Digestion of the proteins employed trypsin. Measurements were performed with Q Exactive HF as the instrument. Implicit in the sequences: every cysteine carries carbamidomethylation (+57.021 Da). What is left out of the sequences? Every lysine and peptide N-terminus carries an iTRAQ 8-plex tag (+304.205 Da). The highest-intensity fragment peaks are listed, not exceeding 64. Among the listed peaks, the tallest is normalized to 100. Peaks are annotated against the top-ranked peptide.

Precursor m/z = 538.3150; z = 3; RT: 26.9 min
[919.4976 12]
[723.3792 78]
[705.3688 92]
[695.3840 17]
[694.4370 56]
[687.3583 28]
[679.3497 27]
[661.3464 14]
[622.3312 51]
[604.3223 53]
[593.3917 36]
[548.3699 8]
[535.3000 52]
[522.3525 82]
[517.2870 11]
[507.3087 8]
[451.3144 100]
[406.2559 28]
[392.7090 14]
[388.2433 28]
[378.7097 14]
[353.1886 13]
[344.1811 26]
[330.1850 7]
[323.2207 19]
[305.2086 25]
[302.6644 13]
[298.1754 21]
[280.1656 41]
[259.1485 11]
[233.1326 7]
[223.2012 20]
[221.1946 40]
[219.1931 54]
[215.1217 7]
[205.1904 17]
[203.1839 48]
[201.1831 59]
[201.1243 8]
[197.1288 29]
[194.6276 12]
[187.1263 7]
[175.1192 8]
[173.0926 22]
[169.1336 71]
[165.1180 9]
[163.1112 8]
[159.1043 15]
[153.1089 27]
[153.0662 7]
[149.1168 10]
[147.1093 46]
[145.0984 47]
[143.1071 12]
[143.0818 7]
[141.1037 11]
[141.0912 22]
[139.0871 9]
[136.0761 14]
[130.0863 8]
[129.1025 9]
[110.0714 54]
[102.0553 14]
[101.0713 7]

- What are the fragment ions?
  451.3144 (y1 +K); 522.3525 (y2 +A); 593.3917 (y3 +A); 694.4370 (y4 +T); 406.2559 (b1 +T); 535.3000 (b2 +E); 622.3312 (b3 +S); 723.3792 (b4 +T); 919.4976 (b6 +PV); 517.2870 (b2-H2O); 604.3223 (b3-H2O); 705.3688 (b4-H2O); 507.3087 (a2); 695.3840 (a4); 280.1656 (internal TPV-H2O); 298.1754 (internal TPV); 102.0553 (E immonium); 305.2086 (cleaved tag)

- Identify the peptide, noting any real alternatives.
  TESTPVTAAK (confidence 0.99)

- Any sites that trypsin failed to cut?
  There are none.

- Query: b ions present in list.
  b1, b2, b3, b4 and b6.

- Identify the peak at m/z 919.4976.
  m/z 919.4976 is b6: the first 6 residues (TESTPV), charge 1+.

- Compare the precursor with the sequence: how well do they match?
  Calc. m/z 538.3170, error -3.8 ppm.